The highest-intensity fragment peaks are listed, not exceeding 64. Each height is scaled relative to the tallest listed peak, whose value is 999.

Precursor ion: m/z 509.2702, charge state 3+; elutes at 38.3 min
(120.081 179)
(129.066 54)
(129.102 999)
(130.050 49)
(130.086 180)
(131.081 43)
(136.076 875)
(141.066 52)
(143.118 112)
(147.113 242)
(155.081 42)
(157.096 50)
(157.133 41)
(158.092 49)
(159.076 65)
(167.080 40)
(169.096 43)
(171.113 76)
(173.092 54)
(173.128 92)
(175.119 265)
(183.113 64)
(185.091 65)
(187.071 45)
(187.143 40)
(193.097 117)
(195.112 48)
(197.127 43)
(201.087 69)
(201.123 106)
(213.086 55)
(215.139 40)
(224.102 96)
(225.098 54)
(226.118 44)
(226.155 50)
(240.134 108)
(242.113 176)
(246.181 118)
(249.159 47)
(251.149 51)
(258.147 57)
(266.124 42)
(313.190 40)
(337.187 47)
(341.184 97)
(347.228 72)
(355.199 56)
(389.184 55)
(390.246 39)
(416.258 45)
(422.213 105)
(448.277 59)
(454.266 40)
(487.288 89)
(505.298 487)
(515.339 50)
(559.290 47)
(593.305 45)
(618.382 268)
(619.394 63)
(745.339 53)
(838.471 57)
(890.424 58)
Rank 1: MKEVAEGYLGTTVK [0.99]
Modifications: none
Calculated mass: 1524.7858 Da
Error: +2.0 ppm
Intensity explained: 51%
Precursor neutral mass: 1524.789 Da
Residues whose order the peaks leave open: M1-E3, V4-A5, G7-Y8
Annotation: [(129.10, "y(1)-H2O"), (130.09, "y(1)-NH3"), (136.08, "Imm-Y"), (147.11, "y(1)"), (246.18, "y(2)"), (347.23, "y(3)"), (389.18, "b(3)"), (448.28, "y(4)"), (487.29, "y(5)-H2O"), (505.30, "y(5)"), (559.29, "b(5)"), (618.38, "y(6)"), (838.47, "y(8)")]

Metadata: Digestion was done with trypsin. Acquisition: HCD on Q Exactive.